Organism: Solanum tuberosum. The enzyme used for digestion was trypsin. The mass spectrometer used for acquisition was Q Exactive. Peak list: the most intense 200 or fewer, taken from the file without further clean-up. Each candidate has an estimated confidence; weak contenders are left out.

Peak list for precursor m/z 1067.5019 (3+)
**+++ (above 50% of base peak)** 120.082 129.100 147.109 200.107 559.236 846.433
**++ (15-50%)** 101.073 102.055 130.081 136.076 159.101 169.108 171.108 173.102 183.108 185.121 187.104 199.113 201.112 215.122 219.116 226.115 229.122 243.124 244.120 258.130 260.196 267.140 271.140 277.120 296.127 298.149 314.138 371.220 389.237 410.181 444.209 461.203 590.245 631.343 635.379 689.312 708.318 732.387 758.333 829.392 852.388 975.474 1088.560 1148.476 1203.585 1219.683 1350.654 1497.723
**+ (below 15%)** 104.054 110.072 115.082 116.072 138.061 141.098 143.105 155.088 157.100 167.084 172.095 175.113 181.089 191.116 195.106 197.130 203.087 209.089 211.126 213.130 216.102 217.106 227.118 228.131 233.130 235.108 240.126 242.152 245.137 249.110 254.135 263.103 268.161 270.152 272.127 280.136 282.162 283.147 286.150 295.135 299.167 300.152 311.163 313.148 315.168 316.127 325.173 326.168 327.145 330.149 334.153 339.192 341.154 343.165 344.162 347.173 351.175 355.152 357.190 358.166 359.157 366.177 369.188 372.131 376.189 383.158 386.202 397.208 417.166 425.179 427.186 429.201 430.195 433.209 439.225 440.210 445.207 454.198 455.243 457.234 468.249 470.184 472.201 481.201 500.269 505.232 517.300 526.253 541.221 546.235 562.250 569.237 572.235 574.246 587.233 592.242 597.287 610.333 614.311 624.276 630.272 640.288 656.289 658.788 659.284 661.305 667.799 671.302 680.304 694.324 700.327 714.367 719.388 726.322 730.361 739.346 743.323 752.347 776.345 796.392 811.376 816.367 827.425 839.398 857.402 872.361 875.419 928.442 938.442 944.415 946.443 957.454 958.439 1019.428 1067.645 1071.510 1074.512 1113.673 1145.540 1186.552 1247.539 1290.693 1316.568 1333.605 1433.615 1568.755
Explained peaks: 260.20 [y2 +LK], 389.24 [y3 +E], 517.30 [y4 +Q], 631.34 [y5 +N], 732.39 [y6 +T], 846.43 [y7 +N], 975.47 [y8 +E], 1088.56 [y9 +L], 1203.59 [y10 +D], 1350.65 [y11 +F], 1497.72 [y12 +F], 1568.76 [y13 +A], 359.16 [b3 +DKD], 430.20 [b4 +A], 559.24 [b5 +E], 656.29 [b6 +P], 743.32 [b7 +S], 872.36 [b8 +E], 1019.43 [b9 +F], 1148.48 [b10 +E], 1247.54 [b11 +V], 624.28 [b11^2], 667.80 [b12^2 +S], 852.39 [b16^2], 500.27 [y4-NH3], 614.31 [y5-NH3], 957.45 [y8-H2O], 958.44 [y8-NH3], 1186.55 [y10-NH3], 875.42 [y15-H2O^2], 226.12 [b2-H2O], 541.22 [b5-H2O], 1316.57 [b12-H2O], 658.79 [b12-H2O^2], 659.28 [b12-NH3^2], 708.32 [b13-H2O^2], 271.14 [internal-AQA], 315.17 [internal-KDA], 347.17 [internal-QAF], 376.19 [internal-FEV], 386.20 [internal-SVAQ], 444.21 [internal-KDAE], 461.20 [internal-PSEF], 472.20 [internal-DLEN], 505.23 [internal-EFEV], 590.25 [internal-PSEFE], 689.31 [internal-PSEFEV], 102.06 [E immonium], 120.08 [F immonium], 445.21 [internal-KDAE 13C]
Top candidate: DKDAEPSEFEVSVAQAFFDLENTNQELK
Estimated confidence: 0.99
Runners-up: none close
Modifications: none
Precursor error: +0.2 ppm
Matched intensity: 36%
Bonds covered: 22 of 27
Stretches of unproven order: D1-D3, V13-Q15, L27-K28